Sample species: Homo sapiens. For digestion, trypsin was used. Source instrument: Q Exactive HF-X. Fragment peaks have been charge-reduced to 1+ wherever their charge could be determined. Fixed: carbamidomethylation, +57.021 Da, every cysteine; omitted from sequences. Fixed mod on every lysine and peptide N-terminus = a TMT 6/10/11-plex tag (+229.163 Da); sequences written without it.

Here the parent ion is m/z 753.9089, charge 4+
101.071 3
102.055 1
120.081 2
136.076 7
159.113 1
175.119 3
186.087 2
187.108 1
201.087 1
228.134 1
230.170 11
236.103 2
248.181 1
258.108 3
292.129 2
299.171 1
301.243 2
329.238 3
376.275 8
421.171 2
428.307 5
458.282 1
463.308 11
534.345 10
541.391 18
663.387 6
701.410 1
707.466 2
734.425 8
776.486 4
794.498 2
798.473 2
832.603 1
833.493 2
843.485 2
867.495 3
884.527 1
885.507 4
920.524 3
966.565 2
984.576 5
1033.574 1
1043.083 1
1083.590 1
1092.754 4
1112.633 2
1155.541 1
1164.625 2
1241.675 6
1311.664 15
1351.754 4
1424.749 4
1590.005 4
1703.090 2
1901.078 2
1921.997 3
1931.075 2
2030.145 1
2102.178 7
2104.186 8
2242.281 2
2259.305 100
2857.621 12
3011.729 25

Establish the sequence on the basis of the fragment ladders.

Precursor neutral mass is 3011.606 Da (m/z 753.9089, charge state 4+).

Here is the y series, read from the C-terminus and starting from water plus a proton (19.018):
y1 376.275: +357.257 = K(+229.16)
y2 463.308: +87.033 = S
y3 534.345: +71.037 = A
y4 663.387: +129.042 = E
y5 734.425: +71.038 = A
y6 833.493: +99.068 = V
y7 920.524: +87.031 = S
y8 1083.590: +163.066 = Y
From the final y ion to the whole peptide (MH+): 1929.02 = a gap (residues unknown)

Here is the b series, read from the N-terminus and starting from a proton (1.007):
b1 329.238: +328.231 = V with the terminal +229.16
b2 428.307: +99.069 = V
b3 541.391: +113.084 = L/I
b5 798.473: +257.082 = a gap consistent with C(+57.02) + P, or E + Q
b6 885.507: +87.034 = S
b7 984.576: +99.069 = V
b8 1112.633: +128.057 = Q
b9 1241.675: +129.042 = E

From b 1241.675, y 1083.590 and the neutral mass: 688.36 = a gap (residues unknown)

Together the steps give VVL{257.082}SVQE{688.36}YSVAEASK, with each open stretch written as its mass. Any L could be I.

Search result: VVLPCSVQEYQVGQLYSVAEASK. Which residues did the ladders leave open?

- PC(cam): calculated 257.083, observed 257.082
- YQVGQL: calculated 688.354, observed 688.36
Whole peptide: calculated 3011.604 Da, measured 3011.606.

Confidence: very strong
Peak identities: 101.07 imm. Q | 102.06 imm. E | 136.08 imm. Y | 230.17 tag ion | 299.17 internal-GQL | 301.24 a1 | 329.24 b1 | 376.28 y1 | 421.17 internal-QEY | 428.31 b2 | 463.31 y2 | 534.35 y3 | 541.39 b3 | 663.39 y4 | 734.43 y5 | 798.47 b5 | 833.49 y6 | 867.50 b6-H2O | 885.51 b6 | 920.52 y7 | 966.57 b7-H2O | 984.58 b7 | 1083.59 y8 | 1112.63 b8 | 1241.68 b9